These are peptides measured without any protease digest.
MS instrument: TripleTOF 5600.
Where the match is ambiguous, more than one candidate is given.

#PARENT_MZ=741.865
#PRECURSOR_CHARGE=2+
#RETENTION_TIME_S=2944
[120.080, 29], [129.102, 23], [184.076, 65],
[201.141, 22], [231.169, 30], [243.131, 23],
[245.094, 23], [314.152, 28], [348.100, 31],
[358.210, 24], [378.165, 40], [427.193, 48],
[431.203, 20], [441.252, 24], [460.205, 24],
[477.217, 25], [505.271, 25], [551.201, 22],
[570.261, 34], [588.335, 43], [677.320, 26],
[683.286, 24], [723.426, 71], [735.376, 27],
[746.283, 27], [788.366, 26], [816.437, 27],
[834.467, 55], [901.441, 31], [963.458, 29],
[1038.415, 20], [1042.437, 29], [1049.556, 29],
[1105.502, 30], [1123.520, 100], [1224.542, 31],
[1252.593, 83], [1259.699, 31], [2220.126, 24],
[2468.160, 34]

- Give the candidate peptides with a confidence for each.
  FPIFTEVACDELV 99%

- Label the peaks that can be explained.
  120.08 = immonium F; 231.17 = y2; 358.21 = b3; 378.17 = int FTE; 505.27 = b4; 588.34 = b5-18; 735.38 = b6; 816.44 = b7-18; 834.47 = b7; 1105.50 = b10-18; 1123.52 = b10; 1252.59 = b11

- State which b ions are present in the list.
  b3, b4, b6, b7, b10 and b11.

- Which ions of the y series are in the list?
  y2.

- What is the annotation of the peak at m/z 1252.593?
  m/z 1252.593, ion b11, the first 11 residues (FPIFTEVACDE), charge 1+.

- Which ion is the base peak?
  You are looking at b10 at m/z 1123.520, which corresponds to the first 10 residues (FPIFTEVACD), charge 1+.